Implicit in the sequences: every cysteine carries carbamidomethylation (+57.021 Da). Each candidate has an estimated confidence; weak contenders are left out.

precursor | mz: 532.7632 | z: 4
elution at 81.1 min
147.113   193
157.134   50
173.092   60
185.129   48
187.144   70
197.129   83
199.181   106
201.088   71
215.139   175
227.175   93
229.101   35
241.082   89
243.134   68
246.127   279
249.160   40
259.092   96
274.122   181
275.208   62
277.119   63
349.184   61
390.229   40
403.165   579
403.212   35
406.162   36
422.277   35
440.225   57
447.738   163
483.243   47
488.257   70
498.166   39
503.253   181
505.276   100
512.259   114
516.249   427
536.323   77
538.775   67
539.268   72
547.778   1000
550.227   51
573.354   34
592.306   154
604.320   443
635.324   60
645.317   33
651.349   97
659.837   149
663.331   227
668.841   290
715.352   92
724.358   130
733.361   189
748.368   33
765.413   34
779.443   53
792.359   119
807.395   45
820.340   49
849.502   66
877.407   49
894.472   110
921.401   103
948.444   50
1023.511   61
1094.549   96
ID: CIELFEEIAEDKDNFKK, 0.99
Theoretical neutral mass: 2127.0194 Da
Explained intensity: 78%
Bonds covered: 15 of 16
Precursor neutral mass: 2127.024 Da
Order not shown by the fragments: C1-I2
Identified fragments: y1 = 147.113; internal IA-CO = 157.134; internal AE-CO = 173.092; internal IA = 185.129; internal AE = 201.088; internal IE-CO = 215.139; internal EE-H2O = 241.082; internal IE = 243.134; a2 = 246.127; internal EE = 259.092; b2 = 274.122; y2 = 275.208; internal FE = 277.119; b3 = 403.165; y10^3 = 403.212; internal FEE = 406.162; y3 = 422.277; y7^2 = 447.738; a4 = 488.257; y8-H2O^2 = 503.253; y8^2 = 512.259; b4 = 516.249; y4 = 536.323; y9-H2O^2 = 538.775; y9-NH3^2 = 539.268; y9^2 = 547.778; y10^2 = 604.320; y5 = 651.349; y11-H2O^2 = 659.837; y11^2 = 668.841; y12-H2O^2 = 724.358; y12^2 = 733.361; y6 = 779.443; b6 = 792.359; y7 = 894.472; b7 = 921.401; y8 = 1023.511; y9 = 1094.549

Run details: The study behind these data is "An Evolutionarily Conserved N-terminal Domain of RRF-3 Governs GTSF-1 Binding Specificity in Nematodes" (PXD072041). The study covers Caenorhabditis briggsae and Pristionchus pacificus. Recorded for this sample: material: whole animals (gravid adults); genotype: wild type; treatment: IgG control (rabbit IgG); time: adult; extract: immunoprecipitation. Enzyme used for proteolysis: trypsin. Mass spectrometer Q Exactive Plus, fragmentation HCD.